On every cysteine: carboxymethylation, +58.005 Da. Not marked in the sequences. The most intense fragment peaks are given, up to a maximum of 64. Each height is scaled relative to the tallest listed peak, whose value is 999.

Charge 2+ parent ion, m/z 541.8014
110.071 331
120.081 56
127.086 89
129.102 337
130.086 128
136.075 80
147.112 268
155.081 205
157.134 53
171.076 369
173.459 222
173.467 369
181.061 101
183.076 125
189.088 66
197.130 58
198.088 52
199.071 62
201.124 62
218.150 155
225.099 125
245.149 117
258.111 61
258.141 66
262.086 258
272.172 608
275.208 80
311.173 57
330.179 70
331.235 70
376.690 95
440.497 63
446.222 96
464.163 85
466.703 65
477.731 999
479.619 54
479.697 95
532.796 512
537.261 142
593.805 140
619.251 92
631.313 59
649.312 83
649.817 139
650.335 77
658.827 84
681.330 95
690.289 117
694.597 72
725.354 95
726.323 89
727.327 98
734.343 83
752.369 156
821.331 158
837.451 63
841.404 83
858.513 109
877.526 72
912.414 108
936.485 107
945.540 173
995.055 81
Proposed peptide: HSQSLQALAK - 0.99
Modifications: none | Formula: C46H79N15O15 | Calculated mass: 1081.5880 Da | Error: +0.2 ppm | Bonds covered: 6 of 9 | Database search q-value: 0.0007 | Order not fixed by the main ion series: Q3-Q6
Fragment assignments:
parent-18^2	532.796
y1-18	129.102
Imm-H	110.071
y1	147.112
y9	945.540
b7	752.369
y2	218.150
y1-17	130.086
b2	225.099
y8	858.513
b9	936.485
b6	681.330
b7^2	376.690
y3	331.235
y2-17	201.124

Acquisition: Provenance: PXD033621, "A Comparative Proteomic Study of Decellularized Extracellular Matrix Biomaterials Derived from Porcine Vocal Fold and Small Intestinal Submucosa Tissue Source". Sample organism: Sus scrofa. The digestion used trypsin. Measured on Orbitrap Fusion.